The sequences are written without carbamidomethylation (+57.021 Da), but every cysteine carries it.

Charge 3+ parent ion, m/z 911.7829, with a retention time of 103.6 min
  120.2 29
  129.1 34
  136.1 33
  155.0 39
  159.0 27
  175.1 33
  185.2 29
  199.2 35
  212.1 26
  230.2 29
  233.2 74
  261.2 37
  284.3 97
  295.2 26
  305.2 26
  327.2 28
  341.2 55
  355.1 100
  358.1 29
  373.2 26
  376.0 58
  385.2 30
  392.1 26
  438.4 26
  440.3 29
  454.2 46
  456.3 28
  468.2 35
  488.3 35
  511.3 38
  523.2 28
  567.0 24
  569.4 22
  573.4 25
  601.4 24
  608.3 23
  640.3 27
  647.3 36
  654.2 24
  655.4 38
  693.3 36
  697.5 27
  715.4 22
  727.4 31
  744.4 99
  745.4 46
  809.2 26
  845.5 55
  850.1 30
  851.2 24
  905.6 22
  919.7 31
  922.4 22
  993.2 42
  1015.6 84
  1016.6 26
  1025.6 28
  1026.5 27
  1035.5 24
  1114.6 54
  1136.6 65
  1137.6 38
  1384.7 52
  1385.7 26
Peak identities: 233.2 (a(2)) | 1384.7 (y(12)) | 993.2 (y(18)(2+)) | 511.3 (y(4)) | 261.2 (b(2)) | 693.3 (y(12)(2+)) | 136.1 (imm(Y)) | 175.1 (y(1)) | 919.7 (y(17)(2+)) | 727.4 (y(6)) | 1025.6 (y(9)) | 640.3 (y(5)) | 809.2 (y(7)-NH3) | 392.1 (b(3)) | 1385.7 (y(12) 13C) | 608.3 (a(5))
Likeliest peptide: FIMDEIFPGGELPYVAQVSEHAQR (fairly high)
Calculated monoisotopic mass: 2732.3268 Da; Explained intensity: 24%; Bond coverage: 10 of 23; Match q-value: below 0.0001; Measured neutral mass: 2732.327 Da

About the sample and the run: The specimen is from Mycolicibacterium smegmatis. Sample conditions: material: whole cells; medium: Middlebrook 7H9; time: mid-exponential phase (OD600 0.8); genotype: wild type. The protease here was trypsin. MS instrument: Orbitrap Fusion. Low-resolution MS/MS; allow 0.5 m/z on fragment masses.